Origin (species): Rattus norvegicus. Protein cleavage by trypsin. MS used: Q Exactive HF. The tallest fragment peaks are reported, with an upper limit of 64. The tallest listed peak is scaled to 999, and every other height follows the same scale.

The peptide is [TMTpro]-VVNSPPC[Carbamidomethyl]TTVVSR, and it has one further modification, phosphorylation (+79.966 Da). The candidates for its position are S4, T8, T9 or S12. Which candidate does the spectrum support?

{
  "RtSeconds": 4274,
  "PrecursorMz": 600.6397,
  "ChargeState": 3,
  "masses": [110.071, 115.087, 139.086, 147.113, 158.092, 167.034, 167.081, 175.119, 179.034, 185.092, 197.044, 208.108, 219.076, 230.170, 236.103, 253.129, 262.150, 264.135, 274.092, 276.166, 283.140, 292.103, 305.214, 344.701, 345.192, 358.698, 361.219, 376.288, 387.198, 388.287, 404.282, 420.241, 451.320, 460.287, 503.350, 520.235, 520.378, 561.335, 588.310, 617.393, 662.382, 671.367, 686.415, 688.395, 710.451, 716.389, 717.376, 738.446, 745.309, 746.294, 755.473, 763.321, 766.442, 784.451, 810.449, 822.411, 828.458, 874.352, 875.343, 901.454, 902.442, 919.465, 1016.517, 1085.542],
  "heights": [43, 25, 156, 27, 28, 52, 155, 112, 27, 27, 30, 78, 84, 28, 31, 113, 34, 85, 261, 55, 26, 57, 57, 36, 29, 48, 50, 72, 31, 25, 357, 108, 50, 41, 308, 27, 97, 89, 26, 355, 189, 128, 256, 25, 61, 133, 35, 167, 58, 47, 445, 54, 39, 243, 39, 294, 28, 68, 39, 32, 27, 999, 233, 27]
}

Evidence: y7 at 822.411, y8 at 919.465 and y9 at 1016.517. Fits S4. Does not fit T8. Looking at y7 at 822.411, y8 at 919.465 and y9 at 1016.517, the match is with S4, not with T9. Ion(s) y7 at 822.411, y8 at 919.465 and y9 at 1016.517: match for S4, no match for S12. So it is S4: [TMTpro]-VVNS[Phospho]PPC[Carbamidomethyl]TTVVSR.

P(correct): 0.99
Fragment annotation: 158.092 [y1-NH3], 175.119 [y1], 262.150 [y2], 305.214 [cleaved tag], 361.219 [y3], 376.288 [a1], 404.282 [b1], 460.287 [y4], 503.350 [b2], 561.335 [y5], 617.393 [b3], 662.382 [y6], 686.415 [b4-H3PO4], 822.411 [y7], 901.454 [y8-H2O], 902.442 [y8-NH3], 919.465 [y8], 1016.517 [y9], 1085.542 [y10-H3PO4]